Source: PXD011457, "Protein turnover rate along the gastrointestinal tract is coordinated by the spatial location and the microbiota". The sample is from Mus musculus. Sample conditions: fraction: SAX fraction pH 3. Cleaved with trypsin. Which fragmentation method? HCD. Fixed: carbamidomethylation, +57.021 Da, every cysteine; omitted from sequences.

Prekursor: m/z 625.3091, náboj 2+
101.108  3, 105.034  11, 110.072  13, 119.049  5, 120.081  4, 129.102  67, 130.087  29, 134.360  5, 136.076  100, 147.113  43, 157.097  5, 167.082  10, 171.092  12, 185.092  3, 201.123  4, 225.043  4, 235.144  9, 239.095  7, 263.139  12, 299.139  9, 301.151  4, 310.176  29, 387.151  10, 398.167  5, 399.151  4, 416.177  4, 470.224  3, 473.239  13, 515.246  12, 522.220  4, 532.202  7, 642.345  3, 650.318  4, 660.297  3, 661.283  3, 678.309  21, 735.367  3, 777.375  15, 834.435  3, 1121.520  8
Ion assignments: 147.113 -> y1 | 310.176 -> y2 | 473.239 -> y3 | 735.367 -> y5 | 834.435 -> y6 | 1121.520 -> y9 | 301.151 -> b3 | 416.177 -> b4 | 515.246 -> b5 | 678.309 -> b6 | 777.375 -> b7 | 129.102 -> y1-H2O | 130.087 -> y1-NH3 | 398.167 -> b4-H2O | 399.151 -> b4-NH3 | 660.297 -> b6-H2O | 661.283 -> b6-NH3 | 101.108 -> a1 | 650.318 -> a6 | 235.144 -> VY-CO internal | 263.139 -> VY internal | 387.151 -> GDDV internal | 136.076 -> Y immonium
Putative IDs:
- KGDDVYVYYK [near certain, 99%]
Precursor error: +0.8 ppm
Matched intensity: 79%
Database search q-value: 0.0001
Source protein: Transport and Golgi organization protein 1 homolog (Mia3, Q8BI84)
Position in protein: 68-77
Taxon: Mus musculus
Order taken from the database: G2-D3